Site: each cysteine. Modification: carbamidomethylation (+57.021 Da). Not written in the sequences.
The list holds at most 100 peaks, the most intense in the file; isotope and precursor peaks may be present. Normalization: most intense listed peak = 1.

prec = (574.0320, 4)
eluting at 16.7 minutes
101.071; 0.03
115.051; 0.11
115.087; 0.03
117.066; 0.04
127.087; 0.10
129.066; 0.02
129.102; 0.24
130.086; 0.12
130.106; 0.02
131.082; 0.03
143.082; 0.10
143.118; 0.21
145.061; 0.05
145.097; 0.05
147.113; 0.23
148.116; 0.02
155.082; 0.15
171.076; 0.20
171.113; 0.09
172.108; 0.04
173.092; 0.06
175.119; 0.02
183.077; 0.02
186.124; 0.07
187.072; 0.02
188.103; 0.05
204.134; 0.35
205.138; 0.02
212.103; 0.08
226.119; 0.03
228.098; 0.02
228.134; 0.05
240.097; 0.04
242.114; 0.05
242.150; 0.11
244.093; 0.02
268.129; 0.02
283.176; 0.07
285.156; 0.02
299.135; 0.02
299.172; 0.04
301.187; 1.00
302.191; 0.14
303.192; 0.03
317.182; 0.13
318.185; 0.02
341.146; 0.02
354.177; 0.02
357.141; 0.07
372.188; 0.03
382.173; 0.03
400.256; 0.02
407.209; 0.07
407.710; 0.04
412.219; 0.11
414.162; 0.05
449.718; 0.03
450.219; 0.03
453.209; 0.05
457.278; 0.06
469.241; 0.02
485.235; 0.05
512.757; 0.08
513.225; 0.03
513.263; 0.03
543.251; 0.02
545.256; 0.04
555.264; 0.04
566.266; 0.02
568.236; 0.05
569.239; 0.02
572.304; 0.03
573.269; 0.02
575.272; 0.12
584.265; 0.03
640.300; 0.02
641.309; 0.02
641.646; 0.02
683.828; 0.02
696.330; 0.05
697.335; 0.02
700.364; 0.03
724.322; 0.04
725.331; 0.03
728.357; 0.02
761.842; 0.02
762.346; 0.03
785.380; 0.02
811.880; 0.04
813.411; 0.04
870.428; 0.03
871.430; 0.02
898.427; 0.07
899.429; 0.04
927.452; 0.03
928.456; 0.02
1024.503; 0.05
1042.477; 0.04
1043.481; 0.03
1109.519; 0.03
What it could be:
1) GGLGSP[+15.9949]GP[+15.9949]KGDKGEPGGP[+15.9949]GADGVPGK, probability 0.60
2) GGLGSP[+15.9949]GPKGDKGEP[+15.9949]GGP[+15.9949]GADGVPGK, probability 0.05
Assigned peaks, taking the likeliest candidate: 147.113 [y1]; 204.134 [y2]; 301.187 [y3]; 400.256 [y4]; 457.278 [y5]; 572.304 [y6]; 700.364 [y8]; 813.411 [y9]; 407.209 [y9^2+]; 870.428 [y10]; 927.452 [y11]; 1024.503 [y12]; 512.757 [y12^2+]; 641.309 [y21^3+]; 115.051 [b2]; 228.134 [b3]; 285.156 [b4]; 372.188 [b5]; 485.235 [b6]; 683.828 [b15^2+]; 129.102 [y1-H2O]; 130.086 [y1-NH3]; 186.124 [y2-H2O]; 283.176 [y3-H2O]; 354.177 [b5-H2O]; 101.071 [internal GA-CO]; 117.066 [internal GS-CO]; 127.087 [internal PG-CO]; 129.066 [internal GA]; 143.082 [internal P[+15.9949]G-CO]; 143.118 [internal GL-CO]; 145.061 [internal GS]; 155.082 [internal PG]; 171.076 [internal P[+15.9949]G]; 171.113 [internal GL]; 187.072 [internal GE]; 212.103 [internal PGG]; 228.098 [internal GGP[+15.9949]]; 242.114 [internal P[+15.9949]GA]; 242.150 [internal P[+15.9949]K]; 244.093 [internal GAD]; 299.135 [internal GP[+15.9949]GA]; 299.172 [internal GP[+15.9949]K]; 341.146 [internal GEPG]; 357.141 [internal P[+15.9949]GAD]; 382.173 [internal PGGP[+15.9949]G]; 412.219 [internal P[+15.9949]GP[+15.9949]K]; 414.162 [internal P[+15.9949]GADG]; 453.209 [internal PGGP[+15.9949]GA]; 469.241 [internal P[+15.9949]GP[+15.9949]KG]; 584.265 [internal P[+15.9949]GP[+15.9949]KGD]; 130.106 [y1-H2O 13C]; 148.116 [y1 13C]; 205.138 [y2 13C]; 302.191 [y3 13C]; 303.192 [y3 13C2]; 407.710 [y9^2+ 13C]; 513.263 [y12^2+ 13C]; 641.646 [y21^3+ 13C]; 871.430 [y10 13C]; 928.456 [y11 13C]

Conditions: The analysed material came from Homo sapiens. The proteins were cleaved with trypsin. Tandem mass spectra were obtained on Q Exactive.